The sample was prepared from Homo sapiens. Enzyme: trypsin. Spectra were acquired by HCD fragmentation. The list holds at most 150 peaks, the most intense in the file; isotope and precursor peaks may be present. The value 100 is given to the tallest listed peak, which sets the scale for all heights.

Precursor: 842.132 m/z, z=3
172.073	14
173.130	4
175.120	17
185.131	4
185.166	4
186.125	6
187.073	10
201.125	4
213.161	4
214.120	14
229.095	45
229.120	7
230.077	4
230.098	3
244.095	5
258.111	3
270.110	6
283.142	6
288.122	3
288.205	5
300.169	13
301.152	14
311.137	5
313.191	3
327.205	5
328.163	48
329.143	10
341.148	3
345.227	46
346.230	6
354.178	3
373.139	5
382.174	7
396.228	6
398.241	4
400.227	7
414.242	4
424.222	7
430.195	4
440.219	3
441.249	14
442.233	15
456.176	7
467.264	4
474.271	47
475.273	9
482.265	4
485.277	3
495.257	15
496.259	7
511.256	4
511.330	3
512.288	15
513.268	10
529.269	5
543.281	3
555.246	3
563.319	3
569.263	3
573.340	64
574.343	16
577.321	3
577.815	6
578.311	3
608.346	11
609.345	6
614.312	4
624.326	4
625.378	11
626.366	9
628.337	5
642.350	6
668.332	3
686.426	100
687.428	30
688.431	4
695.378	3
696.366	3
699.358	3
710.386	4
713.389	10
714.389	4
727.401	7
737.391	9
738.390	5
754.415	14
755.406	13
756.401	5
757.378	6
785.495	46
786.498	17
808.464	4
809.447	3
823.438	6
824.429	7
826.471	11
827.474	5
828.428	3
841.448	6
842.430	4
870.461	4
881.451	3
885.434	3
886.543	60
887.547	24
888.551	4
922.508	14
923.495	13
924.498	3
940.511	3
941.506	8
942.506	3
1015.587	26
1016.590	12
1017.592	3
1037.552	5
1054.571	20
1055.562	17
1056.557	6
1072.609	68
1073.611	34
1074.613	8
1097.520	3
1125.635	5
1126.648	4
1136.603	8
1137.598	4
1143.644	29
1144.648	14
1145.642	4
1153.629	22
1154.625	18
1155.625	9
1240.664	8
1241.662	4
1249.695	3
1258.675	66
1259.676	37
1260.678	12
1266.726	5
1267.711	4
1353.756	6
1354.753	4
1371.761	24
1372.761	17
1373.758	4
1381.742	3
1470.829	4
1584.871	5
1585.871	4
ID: NGGVIALESVNVIDAGETVLVEGLR (prob. 0.99)
Mods: none | Molecular formula: C109H186N30O38 | Explained intensity: 84% | Neutral mass: 2523.374 Da | Order taken from the database: N1-G2, S9-V10
Matched peaks:
175.120,y1
288.205,y2
345.227,y3
474.271,y4
573.340,y5
686.426,y6
785.495,y7
886.543,y8
1015.587,y9
1072.609,y10
1143.644,y11
1258.675,y12
1371.761,y13
1470.829,y14
1584.871,y15
172.073,b2
229.095,b3
328.163,b4
441.249,b5
512.288,b6
625.378,b7
754.415,b8
940.511,b10
1054.571,b11
1153.629,b12
1266.726,b13
1381.742,b14
1125.635,y11-H2O
563.319,y11-H2O++
1240.664,y12-H2O
1353.756,y13-H2O
727.401,y14-NH3++
941.506,y18-H2O++
311.137,b4-NH3
424.222,b5-NH3
495.257,b6-NH3
608.346,b7-NH3
737.391,b8-NH3
823.438,b9-H2O
824.429,b9-NH3
922.508,b10-H2O
923.495,b10-NH3
1136.603,b12-NH3
1249.695,b13-NH3
300.169,a4
173.130,int(TV-CO)
185.131,int(IA)
185.166,int(VI-CO)
186.125,int(VN-CO)
187.073,int(DA)
201.125,int(TV)
213.161,int(VI)
214.120,int(VN)
229.120,int(ID)
244.095,int(DAG)
258.111,int(AGE)
270.110,int(GET-H2O)
283.142,int(SVN-H2O)
288.122,int(GET)
301.152,int(SVN)
313.191,int(VNV)
327.205,int(NVI)
373.139,int(DAGE)
430.195,int(ESVN)
442.233,int(NVID)
230.098,b3 M+1
346.230,y3 M+1
475.273,y4 M+1
496.259,b6-NH3 M+1
574.343,y5 M+1
609.345,b7-NH3 M+1
687.428,y6 M+1
688.431,y6 M+2
738.390,b8-NH3 M+1
786.498,y7 M+1
887.547,y8 M+1
888.551,y8 M+2
924.498,b10-NH3 M+1
1016.590,y9 M+1
1017.592,y9 M+2
1073.611,y10 M+1
1074.613,y10 M+2
1126.648,y11-H2O M+1
1137.598,b12-NH3 M+1
1144.648,y11 M+1
1145.642,y11 M+2
1154.625,b12 M+1
1155.625,b12 M+2
1241.662,y12-H2O M+1
1259.676,y12 M+1
1260.678,y12 M+2
1354.753,y13-H2O M+1
1372.761,y13 M+1
1373.758,y13 M+2
1585.871,y15 M+1